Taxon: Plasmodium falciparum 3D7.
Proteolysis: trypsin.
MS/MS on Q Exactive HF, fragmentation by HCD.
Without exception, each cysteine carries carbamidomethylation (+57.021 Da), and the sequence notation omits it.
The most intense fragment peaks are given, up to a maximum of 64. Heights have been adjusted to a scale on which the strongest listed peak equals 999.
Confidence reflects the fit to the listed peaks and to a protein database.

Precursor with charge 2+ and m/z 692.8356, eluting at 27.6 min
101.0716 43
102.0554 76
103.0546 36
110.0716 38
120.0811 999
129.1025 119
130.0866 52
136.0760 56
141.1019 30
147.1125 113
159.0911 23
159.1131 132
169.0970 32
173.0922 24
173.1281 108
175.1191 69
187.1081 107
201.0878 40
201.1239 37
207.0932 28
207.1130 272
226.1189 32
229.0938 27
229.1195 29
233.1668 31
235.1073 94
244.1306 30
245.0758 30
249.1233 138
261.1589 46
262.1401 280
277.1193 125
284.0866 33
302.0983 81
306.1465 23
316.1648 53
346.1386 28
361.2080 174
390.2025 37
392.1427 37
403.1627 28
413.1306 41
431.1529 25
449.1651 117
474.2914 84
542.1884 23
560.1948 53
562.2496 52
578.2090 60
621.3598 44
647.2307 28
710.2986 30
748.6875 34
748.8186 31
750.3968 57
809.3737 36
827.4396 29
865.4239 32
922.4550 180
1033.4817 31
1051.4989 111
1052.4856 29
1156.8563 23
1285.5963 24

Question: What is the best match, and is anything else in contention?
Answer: VSFEGDEFIVDK (0.99)

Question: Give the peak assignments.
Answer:
| m/z | ion |
|---|---|
| 120.0811 | imm. F |
| 262.1401 | y2 |
| 207.1130 | internal-SF-CO |
| 922.4550 | y8 |
| 361.2080 | y3 |
| 249.1233 | internal-FE-CO |
| 159.1131 | a2 |
| 277.1193 | internal-FE |
| 129.1025 | y1-H2O |
| 449.1651 | internal-FEGD |
| 147.1125 | y1 |
| 1051.4989 | y9 |
| 187.1081 | b2 |
| 235.1073 | internal-SF |
| 474.2914 | y4 |
| 302.0983 | internal-EGD |
| 102.0554 | imm. E |
| 750.3968 | y6 |
| 316.1648 | b3-H2O |
| 130.0866 | y1-NH3 |
| 261.1589 | internal-FI |
| 621.3598 | y5 |
| 392.1427 | internal-DEF |
| 390.2025 | internal-EFI |
| 284.0866 | internal-EGD-H2O |
| 865.4239 | y7 |
| 169.0970 | b2-H2O |
| 1033.4817 | y9-H2O |
| 233.1668 | internal-FI-CO |
| 244.1306 | y2-H2O |
| 245.0758 | internal-DE |
| 1285.5963 | y11 |

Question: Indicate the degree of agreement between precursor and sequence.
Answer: The computed m/z is 692.8352; the error is therefore +0.6 ppm.